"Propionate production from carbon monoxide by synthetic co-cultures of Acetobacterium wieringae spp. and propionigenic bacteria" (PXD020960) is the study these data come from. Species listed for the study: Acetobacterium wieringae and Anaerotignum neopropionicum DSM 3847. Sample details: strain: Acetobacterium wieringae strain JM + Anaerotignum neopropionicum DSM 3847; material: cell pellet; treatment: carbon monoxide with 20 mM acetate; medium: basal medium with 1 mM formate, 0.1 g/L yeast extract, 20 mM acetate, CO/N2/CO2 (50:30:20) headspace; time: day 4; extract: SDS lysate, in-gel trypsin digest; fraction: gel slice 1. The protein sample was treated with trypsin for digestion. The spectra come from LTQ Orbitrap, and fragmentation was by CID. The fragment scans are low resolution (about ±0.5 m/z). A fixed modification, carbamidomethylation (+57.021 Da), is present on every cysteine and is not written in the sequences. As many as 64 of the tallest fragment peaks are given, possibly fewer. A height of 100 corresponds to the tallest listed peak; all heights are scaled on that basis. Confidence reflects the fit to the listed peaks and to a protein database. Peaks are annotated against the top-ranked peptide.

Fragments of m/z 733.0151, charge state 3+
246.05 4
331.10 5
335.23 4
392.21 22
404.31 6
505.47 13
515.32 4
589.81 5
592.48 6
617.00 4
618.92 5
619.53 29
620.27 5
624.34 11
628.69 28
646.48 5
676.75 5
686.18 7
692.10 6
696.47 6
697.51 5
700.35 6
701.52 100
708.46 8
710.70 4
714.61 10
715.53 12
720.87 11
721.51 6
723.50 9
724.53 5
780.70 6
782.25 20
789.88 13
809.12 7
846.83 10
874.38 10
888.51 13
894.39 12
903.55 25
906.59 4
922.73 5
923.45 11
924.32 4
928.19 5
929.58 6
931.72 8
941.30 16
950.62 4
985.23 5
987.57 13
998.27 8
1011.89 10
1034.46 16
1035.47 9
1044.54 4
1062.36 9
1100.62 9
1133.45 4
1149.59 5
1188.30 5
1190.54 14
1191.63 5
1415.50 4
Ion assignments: 335.23 (y2 +CR), 392.21 (y3 +G), 505.47 (y4 +I), 619.53 (y5 +N), 782.25 (y6 +Y), 929.58 (y7 +F), 1044.54 (y8 +D), 628.69 (y10²⁺ +PD), 686.18 (y11²⁺ +N), 985.23 (y16²⁺), 1034.46 (y17²⁺ +V), 714.61 (b6), 708.46 (b12²⁺), 789.88 (b13²⁺ +Y), 846.83 (b14²⁺ +N), 903.55 (b15²⁺ +I), 1011.89 (b17²⁺ +GC), 696.47 (b6-H2O)
Candidate: EVIKEDINPDDFYNIGCR, probability 0.99
Mods: only the fixed ones; Formula: C95H145N25O33S; Calculated monoisotopic mass: 2196.0157 Da; Precursor mass error: +3.5 ppm; Intensity explained: 36%; Bond coverage: 13 of 17; From protein: Lon protease (lon1_2, A0A1F2PIH4); Position in protein: 77-94; Protein's organism: Acetobacterium wieringae; Measured neutral mass: 2196.023 Da; Order not shown by the fragments: I3-D6, P9-D10